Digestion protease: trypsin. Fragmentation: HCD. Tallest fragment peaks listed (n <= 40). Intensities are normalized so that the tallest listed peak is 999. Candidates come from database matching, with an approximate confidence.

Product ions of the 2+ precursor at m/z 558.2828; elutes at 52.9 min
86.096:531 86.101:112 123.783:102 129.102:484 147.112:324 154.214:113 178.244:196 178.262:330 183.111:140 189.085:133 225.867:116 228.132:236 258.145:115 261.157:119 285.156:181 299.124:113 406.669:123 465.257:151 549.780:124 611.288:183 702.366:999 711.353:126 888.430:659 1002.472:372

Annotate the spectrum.
147.11 [y1 +K] | 702.37 [y6] | 888.43 [y8 +GE] | 1002.47 [y9 +N] | 228.13 [b2 +IN] | 285.16 [b3 +G] | 129.10 [y1-H2O] | 258.15 [y2-H2O] | 86.10 [immonium L/I]

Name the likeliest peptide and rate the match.
1. INGEPISEEK [99%]

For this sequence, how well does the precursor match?
The m/z should be 558.2826 in theory, so the error is +0.4 ppm.

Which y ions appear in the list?
y1, y6, y8 and y9.

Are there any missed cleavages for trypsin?
No site was missed.